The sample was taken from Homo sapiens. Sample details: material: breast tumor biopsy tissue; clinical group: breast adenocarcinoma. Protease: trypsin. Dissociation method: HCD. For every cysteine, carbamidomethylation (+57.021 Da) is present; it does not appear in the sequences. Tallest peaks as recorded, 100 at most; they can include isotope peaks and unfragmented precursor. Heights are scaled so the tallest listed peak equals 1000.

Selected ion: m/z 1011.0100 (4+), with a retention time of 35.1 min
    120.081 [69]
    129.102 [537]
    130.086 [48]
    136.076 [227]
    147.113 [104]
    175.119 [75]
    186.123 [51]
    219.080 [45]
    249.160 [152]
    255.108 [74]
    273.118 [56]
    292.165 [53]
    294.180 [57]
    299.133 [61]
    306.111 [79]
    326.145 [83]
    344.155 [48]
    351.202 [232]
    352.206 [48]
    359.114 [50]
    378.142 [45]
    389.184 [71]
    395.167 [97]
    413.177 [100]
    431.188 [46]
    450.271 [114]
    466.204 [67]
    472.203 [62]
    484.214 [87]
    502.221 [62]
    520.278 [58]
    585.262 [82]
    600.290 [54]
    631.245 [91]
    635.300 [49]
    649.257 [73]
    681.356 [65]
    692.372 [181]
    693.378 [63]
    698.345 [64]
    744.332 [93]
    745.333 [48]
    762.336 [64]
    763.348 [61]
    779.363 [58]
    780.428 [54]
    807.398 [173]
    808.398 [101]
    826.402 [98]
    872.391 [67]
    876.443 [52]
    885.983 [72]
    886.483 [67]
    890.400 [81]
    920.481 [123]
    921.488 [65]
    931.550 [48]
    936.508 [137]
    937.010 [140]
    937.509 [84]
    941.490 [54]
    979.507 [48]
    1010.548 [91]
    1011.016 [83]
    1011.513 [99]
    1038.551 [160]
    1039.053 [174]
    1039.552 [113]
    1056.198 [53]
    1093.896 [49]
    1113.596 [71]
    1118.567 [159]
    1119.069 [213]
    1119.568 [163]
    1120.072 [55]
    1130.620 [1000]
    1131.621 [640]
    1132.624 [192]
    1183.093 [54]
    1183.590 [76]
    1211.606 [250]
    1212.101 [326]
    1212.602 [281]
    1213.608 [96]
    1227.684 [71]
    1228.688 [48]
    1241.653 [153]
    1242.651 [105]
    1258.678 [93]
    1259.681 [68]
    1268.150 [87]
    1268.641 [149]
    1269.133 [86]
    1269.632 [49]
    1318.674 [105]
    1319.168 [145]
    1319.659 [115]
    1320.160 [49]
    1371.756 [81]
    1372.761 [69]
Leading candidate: LYKDDQLLDDGKTLGECGFTSQTARPQAPATVGLAFR with an M+1 precursor
Reliability: highly likely
Alternative assignments: none found
Monoisotopic mass: 4039.0109 Da
Explained intensity: 54%
Bonds covered: 16 of 36
Taxon: Homo sapiens
Order not fixed by the main ion series: L1-D4, Q6-L7, L8-D9, D10-K12, G18-F19, S21-R25, Q27-A28, P29-F36
Fragment matches:
  175.119 y1
  931.550 y9
  1130.620 y11
  1227.684 y12
  885.983 y17^2
  936.508 y18^2
  1038.551 y20^2
  1118.567 y21^2
  1183.093 y22^2
  1211.606 y23^2
  1268.150 y24^2
  1318.674 y25^2
  979.507 y28^3
  520.278 b4
  635.300 b5
  876.443 b7
  1113.596 y11-NH3
  249.160 a2
  472.203 DDQL internal
  120.081 Imm-F
  136.076 Imm-Y
  886.483 y17^2 M+1
  937.010 y18^2 M+1
  937.509 y18^2 M+2
  1039.053 y20^2 M+1
  1039.552 y20^2 M+2
  1119.069 y21^2 M+1
  1119.568 y21^2 M+2
  1120.072 y21^2 M+3
  1131.621 y11 M+1
  1132.624 y11 M+2
  1183.590 y22^2 M+1
  1212.101 y23^2 M+1
  1212.602 y23^2 M+2
  1228.688 y12 M+1
  1268.641 y24^2 M+1
  1269.133 y24^2 M+2
  1269.632 y24^2 M+3
  1319.168 y25^2 M+1
  1319.659 y25^2 M+2
  1320.160 y25^2 M+3